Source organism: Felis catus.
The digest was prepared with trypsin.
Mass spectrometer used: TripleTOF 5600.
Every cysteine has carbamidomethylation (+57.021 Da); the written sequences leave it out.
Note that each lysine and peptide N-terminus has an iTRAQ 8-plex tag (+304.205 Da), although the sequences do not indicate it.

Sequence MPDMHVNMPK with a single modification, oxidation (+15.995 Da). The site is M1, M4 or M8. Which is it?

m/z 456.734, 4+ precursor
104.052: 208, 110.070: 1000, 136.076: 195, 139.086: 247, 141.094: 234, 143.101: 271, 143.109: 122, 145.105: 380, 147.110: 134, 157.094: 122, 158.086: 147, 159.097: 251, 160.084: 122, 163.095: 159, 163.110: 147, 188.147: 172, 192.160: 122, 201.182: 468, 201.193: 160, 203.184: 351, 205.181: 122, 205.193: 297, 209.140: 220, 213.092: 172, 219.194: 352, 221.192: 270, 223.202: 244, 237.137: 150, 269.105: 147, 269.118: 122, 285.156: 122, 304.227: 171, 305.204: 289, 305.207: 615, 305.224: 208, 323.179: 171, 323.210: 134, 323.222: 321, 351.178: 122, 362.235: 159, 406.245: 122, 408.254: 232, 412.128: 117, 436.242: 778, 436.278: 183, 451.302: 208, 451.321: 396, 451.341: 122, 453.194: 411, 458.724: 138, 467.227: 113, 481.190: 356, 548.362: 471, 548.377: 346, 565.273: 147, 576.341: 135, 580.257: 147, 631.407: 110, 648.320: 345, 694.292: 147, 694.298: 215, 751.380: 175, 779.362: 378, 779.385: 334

The peptide is MPDMHVNM[+15.9949]PK, with the modification on M8. The fragment evidence, b5^2+ at 458.724, b7^2+ at 565.273 and b4 at 779.362, agrees with M8 but not with M4. Modification at M8 explains b5^2+ at 458.724, b7^2+ at 565.273 and b4 at 779.362; modification at M1 does not.

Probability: 90%
Marked peaks:
mz,ion
104.052,imm M
110.070,imm H
408.254,a1
451.321,y1
458.724,b5^2+
548.377,y2
565.273,b7^2+
751.380,a4
779.362,b4